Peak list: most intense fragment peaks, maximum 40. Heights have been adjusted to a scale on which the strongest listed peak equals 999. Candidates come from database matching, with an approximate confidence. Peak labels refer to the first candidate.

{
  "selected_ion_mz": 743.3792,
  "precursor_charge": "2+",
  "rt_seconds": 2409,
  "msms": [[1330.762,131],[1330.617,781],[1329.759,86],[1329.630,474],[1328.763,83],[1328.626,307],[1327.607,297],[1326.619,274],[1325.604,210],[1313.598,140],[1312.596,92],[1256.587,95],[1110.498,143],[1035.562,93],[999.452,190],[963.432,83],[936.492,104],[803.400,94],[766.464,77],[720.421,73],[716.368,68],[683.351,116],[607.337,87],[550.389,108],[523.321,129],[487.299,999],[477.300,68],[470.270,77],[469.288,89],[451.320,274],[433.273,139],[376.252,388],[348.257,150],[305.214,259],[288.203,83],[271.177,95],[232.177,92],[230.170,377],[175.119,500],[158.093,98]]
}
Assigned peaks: 175.119 = y(1), 288.203 = y(2), 487.299 = y(4), 716.368 = y(7), 803.400 = y(8), 963.432 = y(9), 1110.498 = y(10), 376.252 = b(1), 523.321 = b(2), 683.351 = b(3), 999.452 = b(7), 158.093 = y(1)-NH3, 271.177 = y(2)-NH3, 469.288 = y(4)-H2O, 470.270 = y(4)-NH3, 348.257 = a(1), 305.214 = whole tag
What it could be: {"(+304.21)-AFC(+57.02)SGGDQALR": "very high"}
Modifications: a TMTpro tag on the N-terminus and carbamidomethylation on C3 | Mass error: +4.8 ppm | Bonds covered: 7 of 10 | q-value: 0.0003 | Neutral mass: 1484.744 Da

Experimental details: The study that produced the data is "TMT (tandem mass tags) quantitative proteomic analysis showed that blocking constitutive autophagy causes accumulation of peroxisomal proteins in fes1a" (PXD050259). Taxonomy: Arabidopsis thaliana. Conditions of this sample: material: seedlings; medium: MS solid medium. Digestion was done with trypsin. Acquisition: HCD on Q Exactive HF.